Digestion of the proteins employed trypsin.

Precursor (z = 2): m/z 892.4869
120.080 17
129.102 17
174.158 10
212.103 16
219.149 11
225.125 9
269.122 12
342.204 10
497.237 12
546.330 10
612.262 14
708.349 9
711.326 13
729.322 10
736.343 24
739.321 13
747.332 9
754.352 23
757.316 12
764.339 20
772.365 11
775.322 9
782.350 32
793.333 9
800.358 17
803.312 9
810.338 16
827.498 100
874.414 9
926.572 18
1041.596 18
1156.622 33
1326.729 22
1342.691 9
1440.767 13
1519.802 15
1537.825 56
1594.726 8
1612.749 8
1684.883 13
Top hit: VFPNGLDDVPALTQGIK 99%
Formula: C81H130N20O25
Calculated mass: 1782.9516 Da
Precursor error: +4.3 ppm
Intensity explained: 55%
Backbone bonds with an ion: 9 of 16
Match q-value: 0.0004
Observed mass: 1782.959 Da
Stretches of unproven order: G5-L6, P10-L12, T13-K17
Explained peaks:
827.498,y8
1537.825,y15
1156.622,y11
1326.729,y13
1041.596,y10
926.572,y9
129.102,y1-18
120.080,Imm-F
212.103,int(PN)
1519.802,y15-18
612.262,int(PNGLDD)
1684.883,y16
1440.767,y14
497.237,int(PNGLD)
219.149,a2
546.330,y5